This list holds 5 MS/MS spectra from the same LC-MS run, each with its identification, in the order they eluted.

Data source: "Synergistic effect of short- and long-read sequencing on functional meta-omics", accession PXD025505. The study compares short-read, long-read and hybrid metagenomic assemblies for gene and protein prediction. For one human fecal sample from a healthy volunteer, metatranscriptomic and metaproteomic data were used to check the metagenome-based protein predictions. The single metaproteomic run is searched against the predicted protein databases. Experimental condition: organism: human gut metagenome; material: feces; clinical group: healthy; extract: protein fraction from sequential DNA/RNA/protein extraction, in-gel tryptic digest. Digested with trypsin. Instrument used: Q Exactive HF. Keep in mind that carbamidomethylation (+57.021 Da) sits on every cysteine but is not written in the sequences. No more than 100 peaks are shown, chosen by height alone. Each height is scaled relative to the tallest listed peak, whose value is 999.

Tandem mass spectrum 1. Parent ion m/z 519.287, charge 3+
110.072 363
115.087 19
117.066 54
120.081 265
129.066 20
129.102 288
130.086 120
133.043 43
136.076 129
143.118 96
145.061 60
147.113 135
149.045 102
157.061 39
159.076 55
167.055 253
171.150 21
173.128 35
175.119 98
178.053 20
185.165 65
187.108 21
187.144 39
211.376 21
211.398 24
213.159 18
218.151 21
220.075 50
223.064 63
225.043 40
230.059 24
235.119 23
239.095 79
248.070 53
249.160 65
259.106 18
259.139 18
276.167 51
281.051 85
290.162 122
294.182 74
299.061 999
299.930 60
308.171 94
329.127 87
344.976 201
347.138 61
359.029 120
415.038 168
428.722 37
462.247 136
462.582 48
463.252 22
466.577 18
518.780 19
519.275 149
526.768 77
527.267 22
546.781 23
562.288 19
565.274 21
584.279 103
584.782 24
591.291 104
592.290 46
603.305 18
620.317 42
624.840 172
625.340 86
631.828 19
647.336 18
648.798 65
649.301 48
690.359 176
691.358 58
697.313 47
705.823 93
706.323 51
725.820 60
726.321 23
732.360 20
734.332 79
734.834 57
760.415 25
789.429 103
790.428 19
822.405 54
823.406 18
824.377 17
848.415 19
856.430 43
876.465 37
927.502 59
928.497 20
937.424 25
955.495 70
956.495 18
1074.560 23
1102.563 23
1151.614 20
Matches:
#1 GIHPENYRPVVFK (strong)
Residues the ladder does not order: G1-I2, E5-V11
Fragment annotation: 110.07 Imm-H, 120.08 Imm-F, 129.10 y1-H2O, 130.09 y1-NH3, 136.08 Imm-Y, 143.12 a2, 147.11 y1, 290.16 b3-H2O, 294.18 y2, 308.17 b3, 462.58 y11^3+, 624.84 y10^2+, 625.34 y10^2+ isotope, 631.83 b11^2+, 1151.61 y9

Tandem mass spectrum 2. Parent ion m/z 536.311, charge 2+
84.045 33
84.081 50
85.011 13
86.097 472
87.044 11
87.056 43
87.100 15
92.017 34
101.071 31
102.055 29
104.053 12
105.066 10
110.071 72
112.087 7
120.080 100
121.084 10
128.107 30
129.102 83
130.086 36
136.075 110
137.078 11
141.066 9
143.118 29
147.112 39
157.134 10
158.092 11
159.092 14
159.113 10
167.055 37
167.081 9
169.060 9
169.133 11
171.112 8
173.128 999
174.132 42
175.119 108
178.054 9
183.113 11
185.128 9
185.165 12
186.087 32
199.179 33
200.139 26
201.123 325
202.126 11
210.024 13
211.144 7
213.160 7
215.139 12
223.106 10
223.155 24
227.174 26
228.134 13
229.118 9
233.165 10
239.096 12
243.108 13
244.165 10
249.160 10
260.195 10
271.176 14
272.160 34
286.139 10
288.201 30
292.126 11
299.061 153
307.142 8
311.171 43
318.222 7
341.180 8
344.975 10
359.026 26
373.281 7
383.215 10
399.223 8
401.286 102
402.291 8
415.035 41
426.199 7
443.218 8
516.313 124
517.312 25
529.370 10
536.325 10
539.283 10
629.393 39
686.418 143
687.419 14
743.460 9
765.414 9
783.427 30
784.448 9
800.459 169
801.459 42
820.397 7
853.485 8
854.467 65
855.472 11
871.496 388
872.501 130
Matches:
#1 SIANGIDIIR (very strong)
Residues the ladder does not order: S1-I2
Fragment annotation: 86.10 Imm-L/I, 87.06 Imm-N, 87.10 Imm-L/I isotope, 112.09 Imm-R-NH3, 143.12 GI-CO internal, 157.13 IA-CO internal, 158.09 y1-NH3, 171.11 GI internal, 173.13 a2, 174.13 a2 isotope, 175.12 y1, 183.11 b2-H2O, 185.13 IA internal, 186.09 AN internal, 199.18 II-CO internal, 201.12 b2, 202.13 b2 isotope, 227.17 II internal, 229.12 ID internal, 243.11 ANG internal, 244.17 a3, 271.18 y2-NH3, 272.16 b3, 286.14 GID internal, 288.20 y2, 399.22 GIDI internal, 401.29 y3, 402.29 y3 isotope, 426.20 b5-NH3, 516.31 y4, 517.31 y4 isotope, 539.28 b6-NH3, 629.39 y5, 686.42 y6, 687.42 y6 isotope, 783.43 y7-NH3, 800.46 y7, 801.46 y7 isotope, 853.49 y8-H2O, 854.47 y8-NH3, 855.47 y8-NH3 isotope, 871.50 y8, 872.50 y8 isotope

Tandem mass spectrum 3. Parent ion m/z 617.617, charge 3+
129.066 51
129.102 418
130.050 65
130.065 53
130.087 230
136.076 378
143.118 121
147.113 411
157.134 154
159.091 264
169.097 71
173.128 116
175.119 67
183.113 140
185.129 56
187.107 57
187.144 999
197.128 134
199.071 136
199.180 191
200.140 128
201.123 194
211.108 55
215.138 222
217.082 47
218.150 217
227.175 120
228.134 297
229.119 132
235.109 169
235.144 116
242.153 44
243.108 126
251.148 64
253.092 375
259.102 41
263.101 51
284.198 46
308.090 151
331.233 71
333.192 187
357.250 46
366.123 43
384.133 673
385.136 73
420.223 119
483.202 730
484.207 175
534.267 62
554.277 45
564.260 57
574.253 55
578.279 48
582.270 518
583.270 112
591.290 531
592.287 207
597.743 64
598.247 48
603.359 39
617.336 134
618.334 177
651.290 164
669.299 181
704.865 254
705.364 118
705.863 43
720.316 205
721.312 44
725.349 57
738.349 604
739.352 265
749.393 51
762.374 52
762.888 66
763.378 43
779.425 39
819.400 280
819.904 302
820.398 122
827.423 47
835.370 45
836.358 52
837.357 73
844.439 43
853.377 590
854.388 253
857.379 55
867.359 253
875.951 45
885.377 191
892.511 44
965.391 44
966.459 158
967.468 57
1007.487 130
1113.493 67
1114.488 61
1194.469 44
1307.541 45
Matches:
#1 DHMVVSSELDFGNSWK (very strong)
Residues the ladder does not order: D1-H2, S7-E8
Fragment annotation: 129.10 y1-H2O, 130.09 y1-NH3, 147.11 y1, 159.09 Imm-W, 169.10 VS-H2O internal, 187.11 VS internal, 199.07 SE-H2O internal, 201.12 LD-CO internal, 217.08 SE internal, 229.12 LD internal, 235.11 DF-CO internal, 253.09 b2, 259.10 GNS internal, 263.10 DF internal, 333.19 y2, 366.12 b3-H2O, 384.13 b3, 385.14 b3 isotope, 420.22 y3, 483.20 b4, 484.21 b4 isotope, 534.27 y4, 554.28 a5, 564.26 b5-H2O, 582.27 b5, 583.27 b5 isotope, 591.29 y5, 651.29 b6-H2O, 669.30 b6, 725.35 y13-H2O^2+, 738.35 y6, 739.35 y6 isotope, 835.37 y7-H2O, 836.36 y7-NH3, 853.38 y7, 854.39 y7 isotope, 857.38 a8, 867.36 b8-H2O, 885.38 b8, 966.46 y8, 967.47 y8 isotope, 1113.49 b10, 1114.49 b10 isotope

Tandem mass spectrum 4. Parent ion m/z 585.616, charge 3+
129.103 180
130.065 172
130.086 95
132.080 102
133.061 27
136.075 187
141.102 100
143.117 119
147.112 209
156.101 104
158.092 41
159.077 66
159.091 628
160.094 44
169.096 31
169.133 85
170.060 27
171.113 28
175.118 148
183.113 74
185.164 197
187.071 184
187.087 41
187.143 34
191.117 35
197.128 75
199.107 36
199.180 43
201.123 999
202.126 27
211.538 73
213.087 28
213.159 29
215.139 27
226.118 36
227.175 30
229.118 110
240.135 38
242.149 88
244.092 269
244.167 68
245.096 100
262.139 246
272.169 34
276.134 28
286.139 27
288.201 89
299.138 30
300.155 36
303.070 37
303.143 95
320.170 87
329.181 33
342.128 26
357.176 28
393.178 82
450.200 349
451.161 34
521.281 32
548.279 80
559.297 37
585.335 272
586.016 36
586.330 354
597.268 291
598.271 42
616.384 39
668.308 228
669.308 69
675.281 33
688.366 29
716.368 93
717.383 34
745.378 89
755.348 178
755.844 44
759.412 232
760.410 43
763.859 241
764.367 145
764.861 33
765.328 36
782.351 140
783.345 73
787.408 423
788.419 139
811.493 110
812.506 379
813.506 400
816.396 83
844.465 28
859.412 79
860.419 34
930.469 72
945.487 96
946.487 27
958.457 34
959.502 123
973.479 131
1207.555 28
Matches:
#1 DIYRPAAWNAFGMDK (very strong)
Residues the ladder does not order: D1-I2, Y3-R4, P5-A6
Fragment annotation: 129.10 y1-H2O, 130.09 y1-NH3, 136.08 Imm-Y, 141.10 PA-CO internal, 147.11 y1, 159.09 Imm-W, 160.09 Imm-W isotope, 169.10 PA internal, 201.12 a2, 202.13 a2 isotope, 229.12 b2, 240.14 PAA internal, 262.14 y2, 276.13 AFG internal, 299.14 y5^2+, 320.17 YR internal, 393.18 y3, 450.20 y4, 451.16 FGMD internal, 548.28 b4, 597.27 y5, 598.27 y5 isotope, 668.31 y6, 669.31 y6 isotope, 716.37 b6, 755.35 y13-NH3^2+, 755.84 y13-NH3^2+ isotope, 759.41 a7, 760.41 a7 isotope, 763.86 y13^2+, 764.37 y13^2+ isotope, 765.33 y7-NH3, 782.35 y7, 787.41 b7, 945.49 a8, 946.49 a8 isotope, 973.48 b8, 1207.56 y11

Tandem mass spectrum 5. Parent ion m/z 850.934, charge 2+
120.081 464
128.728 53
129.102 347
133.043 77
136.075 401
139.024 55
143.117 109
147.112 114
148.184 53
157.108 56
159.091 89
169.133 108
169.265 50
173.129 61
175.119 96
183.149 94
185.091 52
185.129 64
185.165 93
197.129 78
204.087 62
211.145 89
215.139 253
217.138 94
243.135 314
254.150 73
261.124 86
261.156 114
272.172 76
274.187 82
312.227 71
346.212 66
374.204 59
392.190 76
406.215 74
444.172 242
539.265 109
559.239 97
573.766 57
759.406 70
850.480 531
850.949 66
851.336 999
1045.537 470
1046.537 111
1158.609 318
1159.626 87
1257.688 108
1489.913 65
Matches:
#1 DADAAVLGASALGWEVR (strong)
Residues the ladder does not order: D1-A5, G8-A11, L12-E15
Fragment annotation: 157.11 y1-H2O, 159.09 Imm-W, 175.12 y1, 274.19 y2, 444.17 b5, 759.41 y6, 1045.54 y10, 1046.54 y10 isotope, 1158.61 y11, 1257.69 y12